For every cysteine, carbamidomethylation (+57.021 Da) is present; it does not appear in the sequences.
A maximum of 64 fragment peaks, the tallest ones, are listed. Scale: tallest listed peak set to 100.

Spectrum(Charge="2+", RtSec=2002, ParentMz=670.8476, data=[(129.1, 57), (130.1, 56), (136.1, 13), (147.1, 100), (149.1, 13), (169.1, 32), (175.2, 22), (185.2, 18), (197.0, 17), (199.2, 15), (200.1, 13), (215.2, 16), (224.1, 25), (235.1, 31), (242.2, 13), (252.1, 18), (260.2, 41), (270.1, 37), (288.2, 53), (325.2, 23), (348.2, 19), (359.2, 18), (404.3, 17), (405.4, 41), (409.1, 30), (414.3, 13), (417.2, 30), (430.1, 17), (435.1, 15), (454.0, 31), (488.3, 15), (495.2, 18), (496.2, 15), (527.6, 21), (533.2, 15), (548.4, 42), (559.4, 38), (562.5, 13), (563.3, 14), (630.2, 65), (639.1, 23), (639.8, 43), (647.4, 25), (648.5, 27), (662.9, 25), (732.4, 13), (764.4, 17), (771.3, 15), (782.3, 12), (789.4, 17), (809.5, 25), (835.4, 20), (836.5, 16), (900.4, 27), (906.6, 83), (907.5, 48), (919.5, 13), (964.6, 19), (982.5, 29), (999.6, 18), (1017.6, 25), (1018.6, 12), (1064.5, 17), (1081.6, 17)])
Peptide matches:
1. ESAM[+15.9949]PHLAEVIK - 99%
Calculated mass: 1339.6806 Da | Precursor error: +0.0 ppm | Intensity explained: 46% | Bond coverage: 8 of 11 | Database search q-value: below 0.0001 | Residues whose order the peaks leave open: E1-A3, H6-L7
Ion assignments:
y(1)	147.1
y(2)	260.2
y(3)	359.2
y(4)	488.3
y(5)	559.4
y(7)	809.5
y(7)++	405.4
y(8)	906.6
y(8)++	454.0
y(9)++	527.6
b(3)	288.2
b(4)	435.1
b(7)	782.3
b(9)	982.5
b(10)	1081.6
y(1)-H2O	129.1
y(2)-H2O	242.2
b(2)-H2O	199.2
b(3)-H2O	270.1
b(4)-H2O	417.2
b(7)-H2O	764.4
b(8)-H2O	835.4
y(8) 13C	907.5

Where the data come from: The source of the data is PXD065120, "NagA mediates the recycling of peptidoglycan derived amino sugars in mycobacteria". The sample material stems from Mycolicibacterium smegmatis. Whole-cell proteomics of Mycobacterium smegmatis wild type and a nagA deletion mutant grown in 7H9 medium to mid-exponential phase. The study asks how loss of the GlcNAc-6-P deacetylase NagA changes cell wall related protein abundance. Recorded for this sample: material: whole cells; medium: Middlebrook 7H9; time: mid-exponential phase (OD600 0.8); genotype: nagA deletion mutant. Proteolytic enzyme: trypsin. What were the spectra measured on? Orbitrap Fusion. Fragments were measured at unit resolution, so match them within 0.5 m/z.